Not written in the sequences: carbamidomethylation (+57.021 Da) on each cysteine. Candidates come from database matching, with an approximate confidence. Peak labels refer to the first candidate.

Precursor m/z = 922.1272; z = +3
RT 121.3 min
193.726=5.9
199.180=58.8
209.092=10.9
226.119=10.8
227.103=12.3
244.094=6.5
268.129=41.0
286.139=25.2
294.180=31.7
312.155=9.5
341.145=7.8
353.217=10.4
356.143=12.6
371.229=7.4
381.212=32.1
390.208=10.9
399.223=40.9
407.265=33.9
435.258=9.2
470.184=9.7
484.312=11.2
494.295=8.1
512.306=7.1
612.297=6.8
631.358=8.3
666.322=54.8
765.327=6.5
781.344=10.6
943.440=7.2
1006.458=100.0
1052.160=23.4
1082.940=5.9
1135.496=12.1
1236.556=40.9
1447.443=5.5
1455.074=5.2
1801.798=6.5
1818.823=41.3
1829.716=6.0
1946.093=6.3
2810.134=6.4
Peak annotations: y3 +SQR = 390.208 | y5 +FE = 666.322 | y6 +D = 781.344 | y8 +PQ = 1006.458 | y9 +E = 1135.496 | y10 +T = 1236.556 | y15 = 1818.823 | b2 +[Gln->pyro-Glu]-QP = 209.092 | b4 +LI = 435.258 | y15-NH3 = 1801.798 | a3 = 294.180 | a4 = 407.265 | internal PQ = 226.119 | internal PE = 227.103 | internal EN = 244.094 | internal PTS-H2O = 268.129 | internal PTS = 286.139 | internal PQD = 341.145 | internal PEE = 356.143 | internal IPTS = 399.223 | internal PEEN = 470.184 | internal PTSLI = 512.306
Proposed peptide: [Gln->pyro-Glu]-QPLIPTSLIPEENLTEPQDFESQR
Est. probability: 90%
Competing matches: none
Molecular formula: C122H190N30O43
Intensity explained: 70%
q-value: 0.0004
Source protein: Protein translocation protein SEC63 (SEC63, P14906)
Protein positions: 462-485
Measured neutral mass: 2763.360 Da

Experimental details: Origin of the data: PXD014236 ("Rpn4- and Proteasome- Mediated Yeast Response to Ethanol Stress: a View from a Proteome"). Organism(s): Saccharomyces cerevisiae. Experimental condition: medium: YPD. The digesting enzyme was trypsin. Data acquired on Q Exactive HF.